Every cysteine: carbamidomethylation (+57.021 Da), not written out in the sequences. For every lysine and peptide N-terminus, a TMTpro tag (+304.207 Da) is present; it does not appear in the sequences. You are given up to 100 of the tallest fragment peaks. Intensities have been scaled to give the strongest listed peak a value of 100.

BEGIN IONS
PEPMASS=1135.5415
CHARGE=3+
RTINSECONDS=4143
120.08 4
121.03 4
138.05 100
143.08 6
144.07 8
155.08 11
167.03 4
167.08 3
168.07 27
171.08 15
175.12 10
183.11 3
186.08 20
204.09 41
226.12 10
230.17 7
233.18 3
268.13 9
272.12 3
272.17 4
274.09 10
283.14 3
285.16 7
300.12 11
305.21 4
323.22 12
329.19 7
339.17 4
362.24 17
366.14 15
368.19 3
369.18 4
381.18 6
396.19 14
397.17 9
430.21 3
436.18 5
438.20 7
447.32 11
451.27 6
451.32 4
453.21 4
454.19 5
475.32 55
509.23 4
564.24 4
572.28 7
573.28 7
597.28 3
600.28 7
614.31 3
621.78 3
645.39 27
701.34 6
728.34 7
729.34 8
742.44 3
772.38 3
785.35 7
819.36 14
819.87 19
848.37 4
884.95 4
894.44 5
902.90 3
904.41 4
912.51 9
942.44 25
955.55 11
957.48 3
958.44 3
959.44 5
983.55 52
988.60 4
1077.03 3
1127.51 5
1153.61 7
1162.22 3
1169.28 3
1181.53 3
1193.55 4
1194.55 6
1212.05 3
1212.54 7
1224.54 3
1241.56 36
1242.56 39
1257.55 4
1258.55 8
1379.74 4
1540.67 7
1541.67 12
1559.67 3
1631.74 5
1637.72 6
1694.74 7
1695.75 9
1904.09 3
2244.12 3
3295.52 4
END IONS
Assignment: GLP(+15.99)GPP(+15.99)GAP(+15.99)GPQGFQGPP(+15.99)GEP(+15.99)GEP(+15.99)GASGPMGPR - 70%
Peak identities: 120.08 (imm(F)), 175.12 (y1), 268.13 (internal P(+15.99)GP), 272.17 (y2), 283.14 (internal GPQ), 300.12 (internal P(+15.99)GE), 305.21 (whole tag), 329.19 (y3), 339.17 (internal PP(+15.99)GA), 362.24 (b1), 381.18 (internal P(+15.99)GPP(+15.99)), 396.19 (internal P(+15.99)GPQ), 397.17 (internal PP(+15.99)GE), 430.21 (internal PQGF), 438.20 (internal P(+15.99)GPP(+15.99)G), 447.32 (a2), 453.21 (internal P(+15.99)GPQG), 475.32 (b2), 509.23 (internal P(+15.99)GPP(+15.99)GA), 597.28 (y6-NH3), 600.28 (internal P(+15.99)GPQGF), 614.31 (y6), 645.39 (b4), 701.34 (y7), 742.44 (b5), 772.38 (y8), 819.36 (y17^2), 819.87 (y17^2 iso1), 902.90 (y19-H2O^2), 912.51 (b7), 942.44 (y10), 955.55 (a8), 983.55 (b8), 1153.61 (b10), 1241.56 (y13), 1242.56 (y13 iso1), 1540.67 (y16), 1541.67 (y16 iso1), 1637.72 (y17), 1694.74 (y18), 1695.75 (y18 iso1)

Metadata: The sample analysed here came from Homo sapiens. The digesting enzyme was trypsin. Run on Orbitrap Exploris 480, fragmented with HCD.